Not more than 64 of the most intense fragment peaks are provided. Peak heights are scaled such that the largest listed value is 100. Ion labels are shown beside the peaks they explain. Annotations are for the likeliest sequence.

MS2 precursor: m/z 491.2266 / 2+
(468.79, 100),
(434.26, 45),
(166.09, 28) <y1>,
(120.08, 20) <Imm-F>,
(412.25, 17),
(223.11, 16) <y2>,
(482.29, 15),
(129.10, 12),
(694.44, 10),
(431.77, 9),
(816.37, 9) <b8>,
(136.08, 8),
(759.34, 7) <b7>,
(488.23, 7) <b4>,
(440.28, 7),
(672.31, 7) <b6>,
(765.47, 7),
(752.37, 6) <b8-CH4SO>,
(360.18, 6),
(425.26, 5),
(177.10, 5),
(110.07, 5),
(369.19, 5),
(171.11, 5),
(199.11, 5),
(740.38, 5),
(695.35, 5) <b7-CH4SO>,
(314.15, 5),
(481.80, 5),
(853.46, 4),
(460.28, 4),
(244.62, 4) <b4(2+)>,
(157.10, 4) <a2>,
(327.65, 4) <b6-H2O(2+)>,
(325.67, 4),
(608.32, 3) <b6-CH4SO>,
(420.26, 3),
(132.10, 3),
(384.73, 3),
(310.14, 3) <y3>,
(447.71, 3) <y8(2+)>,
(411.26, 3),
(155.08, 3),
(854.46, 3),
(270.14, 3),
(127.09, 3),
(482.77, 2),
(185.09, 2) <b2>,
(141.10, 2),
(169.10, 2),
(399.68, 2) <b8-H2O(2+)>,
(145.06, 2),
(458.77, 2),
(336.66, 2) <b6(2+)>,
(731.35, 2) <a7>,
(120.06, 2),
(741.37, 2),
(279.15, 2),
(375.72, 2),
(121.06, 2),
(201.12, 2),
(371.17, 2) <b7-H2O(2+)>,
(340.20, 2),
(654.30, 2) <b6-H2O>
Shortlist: {"SPRM[+15.9949]PSSGF": 0.99}
PTMs: oxidation on M4; Calculated mass: 980.4386 Da; Mass error: +0.1 ppm; Explained intensity: 29%; Protein: BRISC complex subunit Abraxas 2 (ABRAXAS2, Q15018); Taxon: Homo sapiens

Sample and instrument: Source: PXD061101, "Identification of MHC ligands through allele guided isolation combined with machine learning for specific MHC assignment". The sample was obtained from Homo sapiens. Experimental condition: strain: LP-1; material: cell line MHC class I immunopeptides; extract: 20% acetonitrile C18 elution. No enzymatic digestion preceded the measurement of these peptides. The fragmentation method was HCD, and the measurements were made on Q Exactive.